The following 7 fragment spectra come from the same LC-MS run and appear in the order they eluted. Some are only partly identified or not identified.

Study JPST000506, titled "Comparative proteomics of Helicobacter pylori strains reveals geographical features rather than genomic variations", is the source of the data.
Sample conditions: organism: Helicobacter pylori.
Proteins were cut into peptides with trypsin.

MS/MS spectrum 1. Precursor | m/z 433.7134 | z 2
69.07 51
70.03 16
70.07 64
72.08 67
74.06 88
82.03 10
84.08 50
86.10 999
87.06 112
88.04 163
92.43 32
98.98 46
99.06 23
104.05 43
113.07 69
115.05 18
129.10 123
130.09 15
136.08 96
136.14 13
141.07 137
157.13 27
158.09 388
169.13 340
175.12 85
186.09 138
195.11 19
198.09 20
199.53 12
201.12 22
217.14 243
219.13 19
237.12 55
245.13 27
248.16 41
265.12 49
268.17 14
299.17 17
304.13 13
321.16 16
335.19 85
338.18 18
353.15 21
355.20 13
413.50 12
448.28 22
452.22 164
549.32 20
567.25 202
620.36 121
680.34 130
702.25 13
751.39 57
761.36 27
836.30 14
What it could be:
  NALDNYR with an M+1 precursor	fairly high, 95%
Peak assignments: 86.10 is Imm-L/I, 158.09 is a2, 567.25 is y4, 452.22 is y3, 88.04 is Imm-D, 186.09 is b2, 680.34 is y5, 87.06 is a1, 136.08 is Imm-Y, 175.12 is y1, 338.18 is y2, 299.17 is b3, 321.16 is y2-NH3

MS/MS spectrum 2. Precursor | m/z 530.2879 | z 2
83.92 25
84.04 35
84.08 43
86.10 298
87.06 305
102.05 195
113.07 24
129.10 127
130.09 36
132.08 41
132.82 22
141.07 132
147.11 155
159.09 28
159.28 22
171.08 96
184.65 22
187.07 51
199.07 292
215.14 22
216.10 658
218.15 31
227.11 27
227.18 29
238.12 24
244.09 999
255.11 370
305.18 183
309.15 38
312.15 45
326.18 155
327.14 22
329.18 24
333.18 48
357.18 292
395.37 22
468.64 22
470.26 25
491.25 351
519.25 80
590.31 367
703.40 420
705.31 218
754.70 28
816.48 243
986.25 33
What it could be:
  (+57.02)-GEILVGESAK	low, 50%
  GE(+57.02)ILVGESAK	very low, 20%
  none of these	very low, 30%
Peak assignments, assuming the first: 244.09 is b2, 216.10 is a2, 703.40 is y7, 590.31 is y6, 491.25 is y5, 87.06 is a1, 86.10 is Imm-L/I, 357.18 is b3, 816.48 is y8, 102.05 is Imm-E, 305.18 is y3, 147.11 is y1, 129.10 is y1-H2O, 187.07 is int(GE), 84.08 is Imm-K-NH3, 130.09 is y1-NH3, 84.04 is Imm-E-H2O, 218.15 is y2, 227.18 is int(IL), 470.26 is b4, 329.18 is a3

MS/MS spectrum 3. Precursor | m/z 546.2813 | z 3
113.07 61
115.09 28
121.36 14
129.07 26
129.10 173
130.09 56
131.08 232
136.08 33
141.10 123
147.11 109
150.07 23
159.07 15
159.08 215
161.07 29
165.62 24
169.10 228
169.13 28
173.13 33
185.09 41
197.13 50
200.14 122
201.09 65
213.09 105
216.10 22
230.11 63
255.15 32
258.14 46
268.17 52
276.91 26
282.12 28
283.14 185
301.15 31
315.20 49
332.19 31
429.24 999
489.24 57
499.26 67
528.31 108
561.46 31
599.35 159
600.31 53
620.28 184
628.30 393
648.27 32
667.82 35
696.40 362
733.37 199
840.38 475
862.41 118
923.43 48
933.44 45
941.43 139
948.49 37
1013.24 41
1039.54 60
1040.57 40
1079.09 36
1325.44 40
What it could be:
  (+57.02)-GLRDEPDTPAVPGQK	low, 60%
  GLRD(+57.02)EPDTPAVPGQK	very low, 10%
  none of these	very low, 30%
Peak assignments, assuming the first: 429.24 is y4, 840.38 is b7, 628.30 is b5, 696.40 is y7, 169.10 is int(PA), 283.14 is int(PGQ), 129.10 is y1-H2O, 599.35 is y6, 941.43 is b8, 141.10 is int(PA-CO), 200.14 is a2, 147.11 is y1, 528.31 is y5, 213.09 is int(PD), 499.26 is b4, 130.09 is y1-NH3, 600.31 is a5, 268.17 is int(PAV), 197.13 is int(VP), 923.43 is b8-H2O, 258.14 is y2-NH3, 185.09 is int(PD-CO), 332.19 is y3, 169.13 is int(VP-CO)

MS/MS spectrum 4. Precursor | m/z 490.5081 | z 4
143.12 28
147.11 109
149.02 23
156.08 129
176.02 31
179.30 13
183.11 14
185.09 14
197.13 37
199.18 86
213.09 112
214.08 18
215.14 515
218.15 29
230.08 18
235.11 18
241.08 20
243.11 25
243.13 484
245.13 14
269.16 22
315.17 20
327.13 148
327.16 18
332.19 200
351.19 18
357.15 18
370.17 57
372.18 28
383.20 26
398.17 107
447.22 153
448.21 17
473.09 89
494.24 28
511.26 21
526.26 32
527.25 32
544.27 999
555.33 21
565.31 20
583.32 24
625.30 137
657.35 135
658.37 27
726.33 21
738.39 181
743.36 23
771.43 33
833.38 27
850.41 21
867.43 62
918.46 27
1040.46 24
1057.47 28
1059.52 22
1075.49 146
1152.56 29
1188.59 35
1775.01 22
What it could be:
  LEEENKTSSGIIIPDNAK with an M+1 precursor	high, 99%
Peak assignments: 544.27 is y5, 215.14 is a2, 243.13 is b2, 332.19 is y3, 447.22 is y4, 327.13 is int(PDN), 1075.49 is b10, 657.35 is y6, 213.09 is int(PD), 147.11 is y1, 398.17 is int(PDNA), 1188.59 is b11, 527.25 is y5-NH3, 526.26 is y5-H2O, 218.15 is y2, 372.18 is b3, 1057.47 is b10-H2O, 743.36 is b6, 726.33 is b6-NH3, 315.17 is y3-NH3, 230.08 is int(DN), 185.09 is int(PD-CO)

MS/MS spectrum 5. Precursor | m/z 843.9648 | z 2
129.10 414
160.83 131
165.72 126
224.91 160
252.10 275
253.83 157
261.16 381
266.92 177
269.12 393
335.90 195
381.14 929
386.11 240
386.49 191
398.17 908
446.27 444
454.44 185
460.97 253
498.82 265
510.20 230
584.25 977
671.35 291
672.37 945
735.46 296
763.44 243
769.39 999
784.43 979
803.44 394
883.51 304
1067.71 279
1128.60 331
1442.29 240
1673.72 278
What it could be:
  NRDTAIIVSTGPSLNK with an M+1 precursor	fairly high, 90%
Peak assignments: 784.43 is b7, 129.10 is y1-H2O, 803.44 is y8, 261.16 is y2, 1128.60 is b11, 883.51 is b8, 671.35 is b6

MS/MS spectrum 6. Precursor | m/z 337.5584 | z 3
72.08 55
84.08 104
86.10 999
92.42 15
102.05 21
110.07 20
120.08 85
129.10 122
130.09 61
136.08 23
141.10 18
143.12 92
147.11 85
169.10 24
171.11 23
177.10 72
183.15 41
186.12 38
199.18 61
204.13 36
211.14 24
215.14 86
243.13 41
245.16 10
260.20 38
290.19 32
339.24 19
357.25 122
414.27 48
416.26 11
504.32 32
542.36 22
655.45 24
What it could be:
  ILEIK(+57.02)PLK	low, 50%
  (+57.02)-ILEIKPLK	very low, 25%
  none of these	very low, 25%
Peak assignments, assuming the first: 86.10 is Imm-L/I, 357.25 is y3, 129.10 is y1-H2O, 84.08 is Imm-K-NH3, 215.14 is int(LE-CO), 147.11 is y1, 130.09 is y1-NH3, 199.18 is a2, 243.13 is int(LE), 183.15 is int(PL-CO), 260.20 is y2, 655.45 is y5, 211.14 is int(PL), 542.36 is y4, 102.05 is Imm-E, 339.24 is y3-H2O

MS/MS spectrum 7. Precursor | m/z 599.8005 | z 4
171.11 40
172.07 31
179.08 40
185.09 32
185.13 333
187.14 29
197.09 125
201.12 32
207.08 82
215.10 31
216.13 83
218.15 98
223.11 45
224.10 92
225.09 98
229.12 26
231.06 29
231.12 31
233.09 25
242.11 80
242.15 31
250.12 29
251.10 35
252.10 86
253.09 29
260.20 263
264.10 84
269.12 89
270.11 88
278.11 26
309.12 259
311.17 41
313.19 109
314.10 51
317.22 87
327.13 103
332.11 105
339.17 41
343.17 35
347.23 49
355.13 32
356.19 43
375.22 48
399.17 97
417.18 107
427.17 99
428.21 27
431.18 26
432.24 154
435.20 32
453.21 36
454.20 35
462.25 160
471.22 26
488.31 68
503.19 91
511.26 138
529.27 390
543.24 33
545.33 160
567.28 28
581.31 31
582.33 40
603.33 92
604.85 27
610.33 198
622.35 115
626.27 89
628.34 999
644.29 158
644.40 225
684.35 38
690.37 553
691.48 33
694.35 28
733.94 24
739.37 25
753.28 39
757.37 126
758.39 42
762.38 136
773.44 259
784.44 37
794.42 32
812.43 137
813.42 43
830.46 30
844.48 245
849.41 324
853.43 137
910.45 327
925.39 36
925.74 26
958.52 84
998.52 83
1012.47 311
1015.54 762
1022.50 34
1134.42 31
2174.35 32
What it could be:
  (+57.02)-ERVSVPSKDDTIYSYHDSIK	low, 60%
  E(+57.02)RVSVPSKDDTIYSYHDSIK	very low, 10%
  none of these	very low, 30%
Peak assignments, assuming the first: 628.34 is b5, 529.27 is b4, 849.41 is y7, 1012.47 is y8, 260.20 is y2, 610.33 is b5-H2O, 462.25 is y4, 644.29 is int(PSKDDT), 511.26 is b4-H2O, 812.43 is b7, 762.38 is y6, 313.19 is int(PSK), 332.11 is int(DDT), 503.19 is int(SYHD), 314.10 is int(DDT-H2O), 347.23 is y3, 684.35 is b12-NH3++, 453.21 is int(HDSI), 343.17 is b2, 543.24 is int(PSKDD), 794.42 is b7-H2O, 428.21 is int(PSKD)